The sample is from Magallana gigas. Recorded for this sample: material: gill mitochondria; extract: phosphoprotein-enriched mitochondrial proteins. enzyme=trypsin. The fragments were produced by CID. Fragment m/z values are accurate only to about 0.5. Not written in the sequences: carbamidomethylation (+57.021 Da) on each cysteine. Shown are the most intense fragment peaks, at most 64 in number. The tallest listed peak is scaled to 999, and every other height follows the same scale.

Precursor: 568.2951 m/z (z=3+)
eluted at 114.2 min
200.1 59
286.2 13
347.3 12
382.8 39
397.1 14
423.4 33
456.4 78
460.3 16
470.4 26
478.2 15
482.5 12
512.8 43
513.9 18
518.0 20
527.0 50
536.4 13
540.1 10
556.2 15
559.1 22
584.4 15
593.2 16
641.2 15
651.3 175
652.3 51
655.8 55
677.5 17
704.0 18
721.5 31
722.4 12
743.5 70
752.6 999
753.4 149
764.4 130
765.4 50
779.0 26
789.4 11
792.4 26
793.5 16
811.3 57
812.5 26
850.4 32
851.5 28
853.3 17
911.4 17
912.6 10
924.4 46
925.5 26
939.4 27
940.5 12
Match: AKPPPADDFIDIFEK - 0.99
Elemental formula: C80H119N17O24
Backbone bonds with an ion: 6 of 14
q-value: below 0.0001
Peak assignments:
ion	m/z
b2	200.1
y6++	382.8
y3	423.4
y7++	456.4
b9++	470.4
b10++	527.0
y5	651.3
y5 isotope	652.3
y13-H2O++	743.5
y13++	752.6
y6	764.4
y6 isotope	765.4
b14++	779.0
b8	792.4
b8 isotope	793.5
b9	939.4
b9 isotope	940.5